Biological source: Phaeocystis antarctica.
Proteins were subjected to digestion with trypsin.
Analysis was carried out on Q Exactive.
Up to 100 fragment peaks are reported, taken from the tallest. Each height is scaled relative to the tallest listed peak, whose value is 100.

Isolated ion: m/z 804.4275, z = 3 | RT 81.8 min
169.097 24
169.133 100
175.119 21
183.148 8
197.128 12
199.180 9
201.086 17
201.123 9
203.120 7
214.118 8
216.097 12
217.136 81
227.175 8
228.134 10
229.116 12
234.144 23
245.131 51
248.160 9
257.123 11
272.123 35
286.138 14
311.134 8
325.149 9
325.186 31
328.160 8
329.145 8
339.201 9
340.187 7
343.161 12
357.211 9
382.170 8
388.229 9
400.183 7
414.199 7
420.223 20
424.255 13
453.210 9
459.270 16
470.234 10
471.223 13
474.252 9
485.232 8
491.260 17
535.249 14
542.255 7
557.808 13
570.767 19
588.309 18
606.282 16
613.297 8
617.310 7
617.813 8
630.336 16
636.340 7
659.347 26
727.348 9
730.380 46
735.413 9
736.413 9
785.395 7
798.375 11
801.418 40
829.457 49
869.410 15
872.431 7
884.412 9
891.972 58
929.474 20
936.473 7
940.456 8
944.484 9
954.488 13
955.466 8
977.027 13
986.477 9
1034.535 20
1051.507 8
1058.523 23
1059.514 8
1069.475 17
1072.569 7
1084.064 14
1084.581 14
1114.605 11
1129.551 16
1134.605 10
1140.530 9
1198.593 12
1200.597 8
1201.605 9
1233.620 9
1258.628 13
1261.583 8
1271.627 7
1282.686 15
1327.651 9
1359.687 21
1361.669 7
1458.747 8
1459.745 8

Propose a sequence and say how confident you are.
1. LMVDGLPVQVTGEKDPGAIAWSK | very high, 99%

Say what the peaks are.
234.14 is y2, 420.22 is y3, 491.26 is y4, 829.46 is y8, 944.48 is y9, 1072.57 is y10, 1201.61 is y11, 1258.63 is y12, 1359.69 is y13, 1458.75 is y14, 891.97 is y17²⁺, 977.03 is y19²⁺, 1034.54 is y20²⁺, 1084.06 is y21²⁺, 245.13 is b2, 785.40 is y15-NH3²⁺, 936.47 is b9-NH3, 217.14 is a2, 272.12 is VDG internal, 286.14 is DGL internal, 325.19 is PVQ internal, 339.20 is PGAI internal, 424.26 is PVQV internal, 1459.75 is y14 M+1

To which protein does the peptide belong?
Glyceraldehyde-3-phosphate dehydrogenase (PANT1444_LOCUS2241, A0A7S0E1T7), residues 66 to 88.